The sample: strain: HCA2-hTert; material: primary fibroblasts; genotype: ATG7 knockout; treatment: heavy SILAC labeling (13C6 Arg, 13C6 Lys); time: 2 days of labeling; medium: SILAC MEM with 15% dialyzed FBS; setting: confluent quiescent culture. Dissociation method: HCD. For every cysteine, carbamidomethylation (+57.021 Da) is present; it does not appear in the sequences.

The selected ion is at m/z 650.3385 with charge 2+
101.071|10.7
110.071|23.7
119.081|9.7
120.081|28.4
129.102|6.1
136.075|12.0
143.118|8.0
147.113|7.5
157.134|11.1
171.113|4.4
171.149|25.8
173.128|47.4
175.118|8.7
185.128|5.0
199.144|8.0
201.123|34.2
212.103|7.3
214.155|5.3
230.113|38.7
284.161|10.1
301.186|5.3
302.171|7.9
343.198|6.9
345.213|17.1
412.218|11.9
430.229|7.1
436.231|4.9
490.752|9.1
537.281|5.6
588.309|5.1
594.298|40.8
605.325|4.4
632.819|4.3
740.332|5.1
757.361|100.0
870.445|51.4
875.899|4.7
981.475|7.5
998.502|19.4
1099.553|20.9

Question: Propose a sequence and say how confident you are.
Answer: SLTQIYGTFNR
Estimated probability: 0.99

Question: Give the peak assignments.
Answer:
ion	m/z
imm Q	101.07
imm F	120.08
imm Y	136.08
a2	173.13
y1	175.12
b2	201.12
int(TQ-H2O)	212.10
int(TQ)	230.11
b3-H2O	284.16
b3	302.17
int(LTQ)	343.20
b4-H2O	412.22
b4	430.23
y3	436.23
y8-H2O 2+	490.75
y4	537.28
y5	594.30
y6-NH3	740.33
y6	757.36
y7	870.45
y8-NH3	981.48
y8	998.50
y9	1099.55

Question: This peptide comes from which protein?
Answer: Cytoplasmic dynein 1 heavy chain 1 (DYNC1H1, Q14204), residues 2743 to 2753.

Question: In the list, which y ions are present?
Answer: y1, y3, y4, y5, y6, y7, y8 and y9.